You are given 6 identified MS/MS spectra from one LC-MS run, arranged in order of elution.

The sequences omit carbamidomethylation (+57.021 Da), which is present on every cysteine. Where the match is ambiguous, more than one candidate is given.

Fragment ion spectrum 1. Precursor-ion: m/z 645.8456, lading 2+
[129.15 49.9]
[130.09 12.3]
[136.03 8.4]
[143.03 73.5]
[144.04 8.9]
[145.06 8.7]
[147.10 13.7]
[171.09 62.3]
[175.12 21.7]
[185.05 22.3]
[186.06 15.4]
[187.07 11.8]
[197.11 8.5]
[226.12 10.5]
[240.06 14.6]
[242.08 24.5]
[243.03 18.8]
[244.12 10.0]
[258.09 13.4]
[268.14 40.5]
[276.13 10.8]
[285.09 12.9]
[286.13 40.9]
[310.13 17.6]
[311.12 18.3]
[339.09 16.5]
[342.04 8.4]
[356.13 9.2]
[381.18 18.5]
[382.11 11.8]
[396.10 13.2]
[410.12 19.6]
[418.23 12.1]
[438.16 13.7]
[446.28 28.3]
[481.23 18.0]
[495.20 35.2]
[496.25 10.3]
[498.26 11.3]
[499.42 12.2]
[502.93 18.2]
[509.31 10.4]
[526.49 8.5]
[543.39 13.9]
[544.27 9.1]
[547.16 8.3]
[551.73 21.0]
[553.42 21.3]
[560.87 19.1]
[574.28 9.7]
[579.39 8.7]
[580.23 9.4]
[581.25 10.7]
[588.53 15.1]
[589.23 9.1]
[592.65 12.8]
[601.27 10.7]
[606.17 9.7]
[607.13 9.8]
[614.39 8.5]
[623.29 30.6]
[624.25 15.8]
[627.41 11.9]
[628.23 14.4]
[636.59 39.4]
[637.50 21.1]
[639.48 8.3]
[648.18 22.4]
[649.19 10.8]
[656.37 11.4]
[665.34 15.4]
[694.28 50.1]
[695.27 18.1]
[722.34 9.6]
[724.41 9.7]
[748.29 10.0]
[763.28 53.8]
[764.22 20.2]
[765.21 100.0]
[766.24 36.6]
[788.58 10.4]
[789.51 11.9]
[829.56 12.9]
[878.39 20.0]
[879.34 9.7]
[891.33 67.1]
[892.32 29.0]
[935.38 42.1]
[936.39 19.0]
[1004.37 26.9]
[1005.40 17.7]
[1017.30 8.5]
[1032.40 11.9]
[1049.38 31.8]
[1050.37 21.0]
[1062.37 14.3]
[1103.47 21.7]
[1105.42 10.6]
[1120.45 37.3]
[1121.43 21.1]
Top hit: AVANGLAAQGQYK
Estimated confidence: very strong
Mods: none | Precursor error: +3.0 ppm | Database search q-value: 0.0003
Fragment annotation:
| m/z | ion |
|---|---|
| 147.10 | y1+ |
| 310.13 | y2+ |
| 438.16 | y3+ |
| 495.20 | y4+ |
| 623.29 | y5+ |
| 694.28 | y6+ |
| 765.21 | y7+ |
| 878.39 | y8+ |
| 935.38 | y9+ |
| 1049.38 | y10+ |
| 1120.45 | y11+ |
| 560.87 | y11++ |
| 171.09 | b2+ |
| 242.08 | b3+ |
| 356.13 | b4+ |
| 748.29 | y7-NH3+ |
| 1032.40 | y10-NH3+ |
| 1103.47 | y11-NH3+ |
| 339.09 | b4-NH3+ |
| 396.10 | b5-NH3+ |
| 580.23 | b7-NH3+ |
| 143.03 | a2+ |
| 636.59 | precursor-H2O++ |
| 136.03 | imm(Y) |
| 496.25 | y4+ M+1 |
| 624.25 | y5+ M+1 |
| 695.27 | y6+ M+1 |
| 766.24 | y7+ M+1 |
| 879.34 | y8+ M+1 |
| 936.39 | y9+ M+1 |
| 1050.37 | y10+ M+1 |
| 1121.43 | y11+ M+1 |

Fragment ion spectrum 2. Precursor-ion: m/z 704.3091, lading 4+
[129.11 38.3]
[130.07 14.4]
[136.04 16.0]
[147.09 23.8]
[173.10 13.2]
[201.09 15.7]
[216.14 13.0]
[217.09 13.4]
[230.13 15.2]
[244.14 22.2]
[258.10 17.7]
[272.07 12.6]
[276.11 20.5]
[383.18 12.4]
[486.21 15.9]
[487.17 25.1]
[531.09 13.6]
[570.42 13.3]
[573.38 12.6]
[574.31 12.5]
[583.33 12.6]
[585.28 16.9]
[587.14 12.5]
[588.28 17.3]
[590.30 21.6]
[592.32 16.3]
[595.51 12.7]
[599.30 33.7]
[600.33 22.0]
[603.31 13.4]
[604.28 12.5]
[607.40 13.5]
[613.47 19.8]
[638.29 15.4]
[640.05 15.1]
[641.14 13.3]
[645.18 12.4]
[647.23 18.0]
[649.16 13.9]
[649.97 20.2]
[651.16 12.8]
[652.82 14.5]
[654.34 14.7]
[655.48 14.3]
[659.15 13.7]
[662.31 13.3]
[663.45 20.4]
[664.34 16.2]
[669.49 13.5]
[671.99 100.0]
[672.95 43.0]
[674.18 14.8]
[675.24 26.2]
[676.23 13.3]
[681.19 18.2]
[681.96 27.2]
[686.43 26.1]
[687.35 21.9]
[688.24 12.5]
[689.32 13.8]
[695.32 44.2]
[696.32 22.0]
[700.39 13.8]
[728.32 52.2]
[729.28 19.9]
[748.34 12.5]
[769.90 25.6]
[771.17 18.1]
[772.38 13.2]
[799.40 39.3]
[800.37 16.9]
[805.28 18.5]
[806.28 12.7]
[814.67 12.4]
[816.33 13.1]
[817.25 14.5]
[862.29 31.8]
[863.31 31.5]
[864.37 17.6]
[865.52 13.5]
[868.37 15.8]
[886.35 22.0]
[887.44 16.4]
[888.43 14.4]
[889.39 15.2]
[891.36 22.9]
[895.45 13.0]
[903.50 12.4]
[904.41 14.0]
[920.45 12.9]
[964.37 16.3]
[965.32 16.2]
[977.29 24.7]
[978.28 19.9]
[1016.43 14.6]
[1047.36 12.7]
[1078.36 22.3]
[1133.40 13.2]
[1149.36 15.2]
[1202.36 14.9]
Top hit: RLESIEASM[Oxidation]NETDDETDGGYSDHVK
Estimated confidence: very strong
Mods: oxidation on M9 | Precursor error: +4.9 ppm | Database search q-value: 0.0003
Fragment annotation:
| m/z | ion |
|---|---|
| 147.09 | y1+ |
| 383.18 | y3+ |
| 585.28 | y5+ |
| 748.34 | y6+ |
| 805.28 | y7+ |
| 862.29 | y8+ |
| 1078.36 | y10+ |
| 769.90 | y14++ |
| 891.36 | y16++ |
| 486.21 | b4+ |
| 599.30 | b5+ |
| 728.32 | b6+ |
| 799.40 | b7+ |
| 886.35 | b8+ |
| 689.32 | b12++ |
| 868.37 | b8-H2O+ |
| 1016.43 | b9-NH3+ |
| 129.11 | a1+ or y1-H2O+ |
| 977.29 | y9+ or b17++ |
| 136.04 | imm(Y) |
| 729.28 | b6+ M+1 |
| 800.37 | b7+ M+1 |

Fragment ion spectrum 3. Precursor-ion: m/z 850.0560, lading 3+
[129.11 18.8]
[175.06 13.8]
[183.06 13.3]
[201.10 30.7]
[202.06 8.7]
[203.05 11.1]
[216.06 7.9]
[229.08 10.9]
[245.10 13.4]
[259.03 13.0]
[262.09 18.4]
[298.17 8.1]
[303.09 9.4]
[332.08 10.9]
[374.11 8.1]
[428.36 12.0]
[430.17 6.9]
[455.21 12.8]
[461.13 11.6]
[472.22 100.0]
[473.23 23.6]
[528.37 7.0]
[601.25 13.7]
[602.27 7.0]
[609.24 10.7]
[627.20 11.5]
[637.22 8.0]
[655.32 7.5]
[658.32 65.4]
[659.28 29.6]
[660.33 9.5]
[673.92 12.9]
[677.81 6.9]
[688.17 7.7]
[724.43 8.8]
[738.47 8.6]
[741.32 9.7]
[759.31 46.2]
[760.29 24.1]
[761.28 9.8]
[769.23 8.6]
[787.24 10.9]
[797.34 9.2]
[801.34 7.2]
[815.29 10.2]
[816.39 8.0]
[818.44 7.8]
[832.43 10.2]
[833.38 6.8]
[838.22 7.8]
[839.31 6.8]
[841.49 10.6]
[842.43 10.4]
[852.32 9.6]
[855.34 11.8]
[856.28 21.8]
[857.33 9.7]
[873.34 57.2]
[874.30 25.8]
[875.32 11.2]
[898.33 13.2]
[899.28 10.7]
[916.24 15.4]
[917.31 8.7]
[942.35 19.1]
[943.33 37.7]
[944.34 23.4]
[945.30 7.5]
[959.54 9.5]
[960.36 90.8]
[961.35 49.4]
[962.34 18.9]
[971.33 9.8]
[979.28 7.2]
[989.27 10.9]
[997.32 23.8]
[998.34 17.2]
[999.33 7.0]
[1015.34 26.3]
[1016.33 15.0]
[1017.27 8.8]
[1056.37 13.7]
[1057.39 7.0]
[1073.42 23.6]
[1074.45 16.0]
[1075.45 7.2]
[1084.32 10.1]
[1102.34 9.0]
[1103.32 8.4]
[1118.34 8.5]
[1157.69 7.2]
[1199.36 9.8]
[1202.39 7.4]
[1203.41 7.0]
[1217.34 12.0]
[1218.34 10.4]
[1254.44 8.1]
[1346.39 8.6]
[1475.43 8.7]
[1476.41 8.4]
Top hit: EVSTTHCTVSDEELSNTGEPISR
Estimated confidence: very strong
Mods: only the fixed ones | Precursor error: +2.6 ppm | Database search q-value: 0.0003
Fragment annotation:
| m/z | ion |
|---|---|
| 175.06 | y1+ |
| 262.09 | y2+ |
| 472.22 | y4+ |
| 601.25 | y5+ |
| 658.32 | y6+ |
| 759.31 | y7+ |
| 873.34 | y8+ |
| 960.36 | y9+ |
| 1073.42 | y10+ |
| 1202.39 | y11+ |
| 677.81 | y18+++ |
| 229.08 | b2+ |
| 655.32 | b6+ |
| 815.29 | b7+ |
| 916.24 | b8+ |
| 1015.34 | b9+ |
| 1102.34 | b10+ |
| 1217.34 | b11+ |
| 609.24 | b11++ |
| 1346.39 | b12+ |
| 673.92 | b12++ |
| 1475.43 | b13+ |
| 738.47 | b13++ |
| 838.22 | b15++ |
| 455.21 | y4-NH3+ |
| 741.32 | y7-H2O+ |
| 855.34 | y8-H2O+ |
| 856.28 | y8-NH3+ |
| 942.35 | y9-H2O+ |
| 943.33 | y9-NH3+ |
| 637.22 | b6-H2O+ |
| 997.32 | b9-H2O+ |
| 1199.36 | b11-H2O+ |
| 201.10 | a2+ |
| 627.20 | a6+ |
| 787.24 | a7+ |
| 473.23 | y4+ M+1 |
| 602.27 | y5+ M+1 |
| 659.28 | y6+ M+1 |
| 760.29 | y7+ M+1 |
| 857.33 | y8-NH3+ M+1 |
| 874.30 | y8+ M+1 |
| 917.31 | b8+ M+1 |
| 944.34 | y9-NH3+ M+1 |
| 961.35 | y9+ M+1 |
| 998.34 | b9-H2O+ M+1 |
| 1016.33 | b9+ M+1 |
| 1203.41 | y11+ M+1 |
| 1218.34 | b11+ M+1 |
| 1476.41 | b13+ M+1 |

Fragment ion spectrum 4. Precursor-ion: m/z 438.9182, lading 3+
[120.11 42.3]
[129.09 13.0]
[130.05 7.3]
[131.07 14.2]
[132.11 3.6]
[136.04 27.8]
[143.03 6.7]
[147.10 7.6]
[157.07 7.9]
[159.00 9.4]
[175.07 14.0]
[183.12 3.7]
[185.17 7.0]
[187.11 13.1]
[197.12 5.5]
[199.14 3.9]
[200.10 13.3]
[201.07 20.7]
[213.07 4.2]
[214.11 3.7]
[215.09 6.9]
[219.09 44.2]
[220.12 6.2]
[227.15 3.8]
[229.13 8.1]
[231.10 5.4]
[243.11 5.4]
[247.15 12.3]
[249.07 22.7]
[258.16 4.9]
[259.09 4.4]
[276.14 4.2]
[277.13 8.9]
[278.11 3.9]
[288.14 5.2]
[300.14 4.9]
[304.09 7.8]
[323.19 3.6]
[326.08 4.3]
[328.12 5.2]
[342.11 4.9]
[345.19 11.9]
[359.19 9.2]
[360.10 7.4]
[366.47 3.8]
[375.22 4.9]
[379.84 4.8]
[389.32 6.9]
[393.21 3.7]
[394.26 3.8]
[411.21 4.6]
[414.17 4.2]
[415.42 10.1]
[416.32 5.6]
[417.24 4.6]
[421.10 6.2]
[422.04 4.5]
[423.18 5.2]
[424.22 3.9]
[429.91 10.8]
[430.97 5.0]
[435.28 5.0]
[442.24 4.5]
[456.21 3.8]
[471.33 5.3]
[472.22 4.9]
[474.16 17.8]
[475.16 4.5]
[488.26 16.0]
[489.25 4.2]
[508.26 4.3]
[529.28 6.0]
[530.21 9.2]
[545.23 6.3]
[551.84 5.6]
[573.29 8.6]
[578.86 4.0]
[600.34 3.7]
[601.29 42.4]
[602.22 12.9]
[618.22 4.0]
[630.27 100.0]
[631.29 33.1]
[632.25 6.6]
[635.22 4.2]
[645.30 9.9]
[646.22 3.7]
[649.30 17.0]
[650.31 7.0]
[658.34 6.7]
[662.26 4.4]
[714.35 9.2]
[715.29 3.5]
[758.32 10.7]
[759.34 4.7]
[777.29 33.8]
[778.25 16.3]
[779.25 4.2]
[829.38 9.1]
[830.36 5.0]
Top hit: SAVDLALDINKR
Estimated confidence: strong
Mods: none | Precursor error: +1.9 ppm | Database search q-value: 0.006
Fragment annotation:
| m/z | ion |
|---|---|
| 175.07 | y1+ |
| 530.21 | y4+ |
| 645.30 | y5+ |
| 758.32 | y6+ |
| 829.38 | y7+ |
| 415.42 | y7++ |
| 159.00 | b2+ |
| 258.16 | b3+ |
| 131.07 | a2+ |
| 345.19 | a4+ |
| 646.22 | y5+ M+1 |
| 759.34 | y6+ M+1 |
| 830.36 | y7+ M+1 |

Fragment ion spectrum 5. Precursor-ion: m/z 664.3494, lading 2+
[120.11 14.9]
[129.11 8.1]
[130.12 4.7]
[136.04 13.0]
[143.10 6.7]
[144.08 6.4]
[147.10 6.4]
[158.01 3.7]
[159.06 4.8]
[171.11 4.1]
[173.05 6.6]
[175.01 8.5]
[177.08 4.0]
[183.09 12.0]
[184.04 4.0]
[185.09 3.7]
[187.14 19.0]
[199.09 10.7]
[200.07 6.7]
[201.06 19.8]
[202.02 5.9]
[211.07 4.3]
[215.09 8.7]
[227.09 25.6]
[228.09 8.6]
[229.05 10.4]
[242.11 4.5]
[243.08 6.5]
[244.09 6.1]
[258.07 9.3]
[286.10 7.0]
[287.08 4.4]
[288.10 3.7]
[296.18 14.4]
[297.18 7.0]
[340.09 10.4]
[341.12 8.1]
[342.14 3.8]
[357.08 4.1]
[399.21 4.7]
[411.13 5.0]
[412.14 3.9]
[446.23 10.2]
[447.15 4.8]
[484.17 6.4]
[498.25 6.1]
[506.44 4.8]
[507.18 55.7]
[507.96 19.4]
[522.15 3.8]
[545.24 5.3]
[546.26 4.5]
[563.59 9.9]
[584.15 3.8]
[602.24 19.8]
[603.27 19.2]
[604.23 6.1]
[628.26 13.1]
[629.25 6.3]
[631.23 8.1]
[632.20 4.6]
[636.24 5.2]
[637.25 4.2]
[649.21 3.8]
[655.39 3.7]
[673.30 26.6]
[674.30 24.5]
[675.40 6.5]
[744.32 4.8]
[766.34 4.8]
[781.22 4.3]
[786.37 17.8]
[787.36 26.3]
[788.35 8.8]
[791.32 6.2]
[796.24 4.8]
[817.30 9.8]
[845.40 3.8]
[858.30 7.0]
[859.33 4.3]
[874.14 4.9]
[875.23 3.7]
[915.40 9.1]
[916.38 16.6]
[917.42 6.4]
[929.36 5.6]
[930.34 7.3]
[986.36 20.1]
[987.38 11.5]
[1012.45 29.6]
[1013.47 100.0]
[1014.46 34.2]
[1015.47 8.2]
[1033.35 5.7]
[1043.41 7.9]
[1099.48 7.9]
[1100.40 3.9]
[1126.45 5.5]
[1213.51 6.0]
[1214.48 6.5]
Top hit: LDLGANLFSSYK
Estimated confidence: strong
Mods: none | Precursor error: +1.7 ppm | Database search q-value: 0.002
Fragment annotation:
| m/z | ion |
|---|---|
| 147.10 | y1+ |
| 484.17 | y4+ |
| 631.23 | y5+ |
| 744.32 | y6+ |
| 858.30 | y7+ |
| 929.36 | y8+ |
| 986.36 | y9+ |
| 1099.48 | y10+ |
| 1214.48 | y11+ |
| 229.05 | b2+ |
| 399.21 | b4+ |
| 129.11 | y1-H2O+ |
| 211.07 | b2-H2O+ |
| 201.06 | a2+ |
| 120.11 | imm(F) |
| 136.04 | imm(Y) |
| 859.33 | y7+ M+1 |
| 987.38 | y9+ M+1 |
| 1100.40 | y10+ M+1 |

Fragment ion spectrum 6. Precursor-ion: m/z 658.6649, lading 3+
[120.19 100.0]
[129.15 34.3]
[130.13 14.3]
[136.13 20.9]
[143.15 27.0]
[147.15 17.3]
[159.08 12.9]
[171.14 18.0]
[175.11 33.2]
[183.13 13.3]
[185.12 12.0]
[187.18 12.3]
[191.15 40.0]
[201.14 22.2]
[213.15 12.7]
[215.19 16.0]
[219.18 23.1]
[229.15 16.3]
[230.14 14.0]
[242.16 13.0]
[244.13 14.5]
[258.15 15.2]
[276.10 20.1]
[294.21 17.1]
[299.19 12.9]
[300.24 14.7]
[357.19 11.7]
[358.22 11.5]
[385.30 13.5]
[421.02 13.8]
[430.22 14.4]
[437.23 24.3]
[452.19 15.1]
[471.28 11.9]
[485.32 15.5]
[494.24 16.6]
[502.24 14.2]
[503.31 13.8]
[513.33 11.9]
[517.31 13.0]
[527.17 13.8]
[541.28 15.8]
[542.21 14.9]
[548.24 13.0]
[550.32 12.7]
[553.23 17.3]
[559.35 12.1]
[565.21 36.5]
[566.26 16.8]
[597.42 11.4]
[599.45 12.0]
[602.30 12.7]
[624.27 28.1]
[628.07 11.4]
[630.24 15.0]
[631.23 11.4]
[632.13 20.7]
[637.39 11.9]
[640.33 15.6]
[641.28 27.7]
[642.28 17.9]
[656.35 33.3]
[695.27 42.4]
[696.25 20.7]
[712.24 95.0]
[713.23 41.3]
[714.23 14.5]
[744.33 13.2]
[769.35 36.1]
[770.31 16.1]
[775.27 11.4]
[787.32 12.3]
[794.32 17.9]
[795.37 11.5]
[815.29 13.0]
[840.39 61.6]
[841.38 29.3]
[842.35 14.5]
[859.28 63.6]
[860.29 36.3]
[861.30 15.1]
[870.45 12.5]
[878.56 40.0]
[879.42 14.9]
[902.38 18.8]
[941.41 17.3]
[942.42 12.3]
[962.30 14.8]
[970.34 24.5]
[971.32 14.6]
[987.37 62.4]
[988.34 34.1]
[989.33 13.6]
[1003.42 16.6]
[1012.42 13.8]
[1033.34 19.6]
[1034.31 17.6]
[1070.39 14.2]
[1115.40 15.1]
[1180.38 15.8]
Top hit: AFDSIQHYAFVAATSAFK
Estimated confidence: very strong
Mods: none | Precursor error: +2.3 ppm | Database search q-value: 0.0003
Fragment annotation:
| m/z | ion |
|---|---|
| 147.15 | y1+ |
| 294.21 | y2+ |
| 452.19 | y4+ |
| 553.23 | y5+ |
| 624.27 | y6+ |
| 695.27 | y7+ |
| 794.32 | y8+ |
| 941.41 | y9+ |
| 471.28 | y9++ |
| 1012.42 | y10+ |
| 878.56 | y16++ |
| 219.18 | b2+ |
| 421.02 | b4+ |
| 962.30 | b8+ |
| 1033.34 | b9+ |
| 517.31 | b9++ |
| 1180.38 | b10+ |
| 640.33 | b11++ |
| 129.15 | y1-H2O+ |
| 276.10 | y2-H2O+ |
| 191.15 | a2+ |
| 120.19 | imm(F) |
| 136.13 | imm(Y) |
| 696.25 | y7+ M+1 |
| 795.37 | y8+ M+1 |
| 942.42 | y9+ M+1 |

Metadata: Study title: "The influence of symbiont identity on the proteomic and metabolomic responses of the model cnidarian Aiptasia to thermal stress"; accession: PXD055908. Origin (species): Exaiptasia diaphana. Sample conditions: material: host tissue fraction (symbionts removed). Proteolysis: trypsin. Instrument: Orbitrap Fusion Lumos (fragmentation by HCD). Expect fragment mass errors of up to 0.5 m/z.